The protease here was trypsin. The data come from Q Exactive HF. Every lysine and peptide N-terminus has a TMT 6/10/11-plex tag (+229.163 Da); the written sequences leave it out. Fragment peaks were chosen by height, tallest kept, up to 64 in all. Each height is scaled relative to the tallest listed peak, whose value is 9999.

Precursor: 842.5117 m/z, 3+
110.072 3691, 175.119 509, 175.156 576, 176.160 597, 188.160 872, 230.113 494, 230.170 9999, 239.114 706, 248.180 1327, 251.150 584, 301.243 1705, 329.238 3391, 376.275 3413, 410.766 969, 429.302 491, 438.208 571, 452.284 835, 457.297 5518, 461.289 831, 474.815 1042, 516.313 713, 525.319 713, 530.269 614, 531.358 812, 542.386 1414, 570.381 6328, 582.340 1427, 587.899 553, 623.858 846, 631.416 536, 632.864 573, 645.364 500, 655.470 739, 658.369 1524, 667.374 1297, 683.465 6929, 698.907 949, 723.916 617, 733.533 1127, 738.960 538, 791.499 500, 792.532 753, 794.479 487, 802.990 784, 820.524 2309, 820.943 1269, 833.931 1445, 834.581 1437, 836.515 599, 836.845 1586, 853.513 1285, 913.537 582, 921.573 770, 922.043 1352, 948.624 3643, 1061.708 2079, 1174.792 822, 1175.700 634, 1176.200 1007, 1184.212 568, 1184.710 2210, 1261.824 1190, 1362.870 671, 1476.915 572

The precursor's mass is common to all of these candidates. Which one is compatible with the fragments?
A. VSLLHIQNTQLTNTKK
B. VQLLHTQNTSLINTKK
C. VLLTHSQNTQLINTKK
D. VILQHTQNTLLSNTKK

The peptide is VQLLHTQNTSLINTKK (B).

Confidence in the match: secure, 99%
Ions assigned: 230.170 cleaved tag; 683.465 b4; 570.381 b3; 457.297 b2; 110.072 imm. H; 948.624 y4; 376.275 y1; 329.238 b1; 820.524 b5; 1061.708 y5; 301.243 a1; 836.845 p-17^3+; 834.581 y3; 582.340 b8^2+; 542.386 a3; 922.043 y12^2+; 667.374 b10-18^2+; 853.513 y11^2+; 1261.824 y7; 733.533 y2; 474.815 y4^2+; 410.766 b5^2+; 623.858 b9-18^2+; 452.284 b6-18^2+; 461.289 b6^2+; 1174.792 y6; 531.358 y5^2+; 802.990 y10^2+; 921.573 b6; 792.532 a5; 655.470 a4; 516.313 b7-18^2+; 525.319 b7^2+; 239.114 int. HT; 1362.870 y8; 723.916 b11-18^2+; 836.515 p-18^3+; 251.150 int. LH; 913.537 y12-17^2+; 632.864 b9^2+; 1476.915 y9; 587.899 y6^2+; 738.960 y9^2+; 631.416 y7^2+; 230.113 int. TQ; 429.302 a2; 794.479 y10-17^2+